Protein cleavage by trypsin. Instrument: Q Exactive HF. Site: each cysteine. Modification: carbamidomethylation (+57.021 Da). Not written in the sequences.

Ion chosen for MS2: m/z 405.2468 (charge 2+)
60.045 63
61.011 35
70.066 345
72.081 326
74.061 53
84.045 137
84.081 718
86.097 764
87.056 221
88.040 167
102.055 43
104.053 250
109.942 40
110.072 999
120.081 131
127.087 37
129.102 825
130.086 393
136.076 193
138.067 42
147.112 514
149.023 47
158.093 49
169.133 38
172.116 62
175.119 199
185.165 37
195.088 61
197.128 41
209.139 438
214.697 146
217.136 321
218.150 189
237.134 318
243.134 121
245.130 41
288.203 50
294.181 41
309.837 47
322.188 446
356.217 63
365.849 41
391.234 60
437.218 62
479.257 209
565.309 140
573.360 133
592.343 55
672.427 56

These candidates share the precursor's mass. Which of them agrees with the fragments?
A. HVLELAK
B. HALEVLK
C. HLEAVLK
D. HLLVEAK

A

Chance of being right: 0.99
Peak assignments: 72.08: imm V, 84.05: imm E-H2O, 84.08: imm K-NH3, 86.10: imm L/I, 102.06: imm E, 110.07: imm H, 129.10: y1-H2O, 130.09: y1-NH3, 147.11: y1, 209.14: a2, 218.15: y2, 237.13: b2, 243.13: internal-LE, 356.22: internal-LEL, 479.26: b4, 573.36: y5, 592.34: b5, 672.43: y6